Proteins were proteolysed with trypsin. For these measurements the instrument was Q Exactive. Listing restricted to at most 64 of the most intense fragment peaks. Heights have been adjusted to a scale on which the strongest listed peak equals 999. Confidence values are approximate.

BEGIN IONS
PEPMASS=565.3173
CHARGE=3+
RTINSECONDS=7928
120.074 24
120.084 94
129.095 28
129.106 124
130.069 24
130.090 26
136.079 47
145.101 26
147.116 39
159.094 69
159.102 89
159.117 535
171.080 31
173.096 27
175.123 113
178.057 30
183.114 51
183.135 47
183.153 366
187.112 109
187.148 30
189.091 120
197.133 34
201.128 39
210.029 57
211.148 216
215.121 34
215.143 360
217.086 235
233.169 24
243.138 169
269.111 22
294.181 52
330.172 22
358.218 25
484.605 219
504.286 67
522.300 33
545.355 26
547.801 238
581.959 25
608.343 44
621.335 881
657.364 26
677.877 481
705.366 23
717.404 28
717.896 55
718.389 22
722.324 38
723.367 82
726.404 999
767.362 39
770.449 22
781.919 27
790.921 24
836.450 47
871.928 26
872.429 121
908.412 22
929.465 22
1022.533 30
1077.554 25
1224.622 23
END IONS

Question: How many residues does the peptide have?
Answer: Number of residues: 14.

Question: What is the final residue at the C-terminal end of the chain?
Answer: R (arginine).

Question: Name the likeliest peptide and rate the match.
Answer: LEPLFSGYIETLRR
Estimated confidence: high, 99%
Lower-ranked matches: -

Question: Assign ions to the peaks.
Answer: y(12)+++ (484.605); y(8)++ (504.286); y(4) (545.355); y(9)++ (547.801); y(10)++ (621.335); y(5)-NH3 (657.364); y(11)++ (677.877); y(12)-H2O++ (717.404); y(12)-NH3++ (717.896); y(12)++ (726.404); y(6)-NH3 (770.449); y(13)-H2O++ (781.919); y(13)++ (790.921)